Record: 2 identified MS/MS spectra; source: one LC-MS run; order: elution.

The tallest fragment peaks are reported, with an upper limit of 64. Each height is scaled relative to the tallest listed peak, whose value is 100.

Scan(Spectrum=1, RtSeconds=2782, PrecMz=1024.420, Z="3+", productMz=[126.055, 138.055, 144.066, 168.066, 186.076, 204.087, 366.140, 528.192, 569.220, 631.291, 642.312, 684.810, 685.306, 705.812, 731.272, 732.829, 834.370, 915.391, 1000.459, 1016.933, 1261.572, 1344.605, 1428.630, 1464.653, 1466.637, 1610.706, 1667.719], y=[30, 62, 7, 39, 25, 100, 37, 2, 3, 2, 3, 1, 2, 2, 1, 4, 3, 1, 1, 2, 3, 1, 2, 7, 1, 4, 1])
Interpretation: N(HexNAc5Hex4Fuc1)FTAADWGHSR
Posterior probability: 90%
Fragment matches: 642.312: y5; 1000.459: y9; 138.055: HexNAc fragment oxonium; 144.066: HexNAc fragment oxonium; 168.066: HexNAc-2H2O oxonium; 186.076: HexNAc-H2O oxonium; 204.087: HexNAc oxonium; 366.140: HexHexNAc oxonium; 528.192: Hex2HexNAc oxonium; 631.291: Y0 2+; 732.829: Y1 2+; 834.370: Y2 2+; 915.391: Y3 2+; 1261.572: Y0; 1464.653: Y1; 1610.706: Y1+Fuc; 1667.719: Y2

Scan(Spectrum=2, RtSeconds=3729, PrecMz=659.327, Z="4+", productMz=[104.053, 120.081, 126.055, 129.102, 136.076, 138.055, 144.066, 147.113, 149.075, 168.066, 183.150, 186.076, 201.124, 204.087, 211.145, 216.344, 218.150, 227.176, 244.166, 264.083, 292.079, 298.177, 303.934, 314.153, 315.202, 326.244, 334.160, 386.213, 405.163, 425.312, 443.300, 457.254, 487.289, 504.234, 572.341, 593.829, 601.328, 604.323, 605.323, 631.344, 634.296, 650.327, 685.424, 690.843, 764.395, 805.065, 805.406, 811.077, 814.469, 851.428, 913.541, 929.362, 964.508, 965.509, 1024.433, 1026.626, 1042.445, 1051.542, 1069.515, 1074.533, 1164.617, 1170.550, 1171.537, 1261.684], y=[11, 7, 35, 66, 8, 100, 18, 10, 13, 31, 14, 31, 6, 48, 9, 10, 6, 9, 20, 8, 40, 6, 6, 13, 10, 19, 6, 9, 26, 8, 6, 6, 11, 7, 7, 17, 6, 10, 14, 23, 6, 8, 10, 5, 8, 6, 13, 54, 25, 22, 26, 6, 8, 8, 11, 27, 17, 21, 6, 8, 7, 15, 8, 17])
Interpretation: TSEANHDSSLKPLSISYNPATAK plus O-linked sugar of composition HexNAc1 (+203.079 Da), site not determined
Posterior probability: 90%
Fragment matches: 147.113: y1; 218.150: y2; 487.289: y5; 601.328: y6; 764.395: y7; 851.428: y8; 964.508: y9; 1051.542: y10; 1164.617: y11; 1261.684: y12; 631.344: y12 2+; 929.362: b9; 1042.445: b10; 1170.550: b11; 634.296: b12 2+; 690.843: b13 2+; 129.102: y1-H2O; 201.124: y2-NH3; 1024.433: b10-H2O; 138.055: HexNAc fragment oxonium; 144.066: HexNAc fragment oxonium; 168.066: HexNAc-2H2O oxonium; 186.076: HexNAc-H2O oxonium; 204.087: HexNAc oxonium; 811.077: Y0 3+; 183.150: PL-CO internal; 211.145: PL internal; 298.177: PLS internal; 136.076: Imm-Y; 965.509: y9 13C

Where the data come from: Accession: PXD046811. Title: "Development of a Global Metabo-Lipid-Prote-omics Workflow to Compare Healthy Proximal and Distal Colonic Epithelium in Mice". Species of origin: Mus musculus. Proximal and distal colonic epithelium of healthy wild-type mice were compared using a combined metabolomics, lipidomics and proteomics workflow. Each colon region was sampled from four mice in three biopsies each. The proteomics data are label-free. The sample: genotype: wild type; health: healthy. The digesting enzyme was trypsin. MS2 spectra: HCD, acquired on Q Exactive HF-X.